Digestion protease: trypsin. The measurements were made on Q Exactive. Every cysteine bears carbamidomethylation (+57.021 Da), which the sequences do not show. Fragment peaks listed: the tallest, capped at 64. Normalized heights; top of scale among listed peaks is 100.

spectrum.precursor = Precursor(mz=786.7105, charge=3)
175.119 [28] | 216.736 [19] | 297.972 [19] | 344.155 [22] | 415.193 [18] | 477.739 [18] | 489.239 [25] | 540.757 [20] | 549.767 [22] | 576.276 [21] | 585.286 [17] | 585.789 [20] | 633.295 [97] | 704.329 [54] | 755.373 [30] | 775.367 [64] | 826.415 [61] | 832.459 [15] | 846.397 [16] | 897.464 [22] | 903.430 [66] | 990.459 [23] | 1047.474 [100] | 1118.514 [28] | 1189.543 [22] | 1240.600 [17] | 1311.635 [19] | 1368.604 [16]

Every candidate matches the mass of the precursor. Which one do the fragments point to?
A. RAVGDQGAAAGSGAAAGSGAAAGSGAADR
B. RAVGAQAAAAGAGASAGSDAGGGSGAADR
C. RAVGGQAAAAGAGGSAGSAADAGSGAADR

Answer A: RAVGDQGAAAGSGAAAGSGAAAGSGAADR. Compare the matched b and y ions: 20 for A, 4 for B and 5 for C.

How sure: confident
Matched peaks: 175.119 y1, 344.155 y3-NH3, 415.193 y4-NH3, 477.739 b11++, 489.239 y5, 540.757 b13-H2O++, 549.767 b13++, 576.276 y6, 585.286 b14++, 585.789 b14++ 13C, 633.295 y7, 704.329 y8, 755.373 b8, 775.367 y9, 826.415 b9, 846.397 y10, 897.464 b10, 903.430 y11, 990.459 y12, 1047.474 y13, 1118.514 y14, 1189.543 y15, 1240.600 b15, 1311.635 b16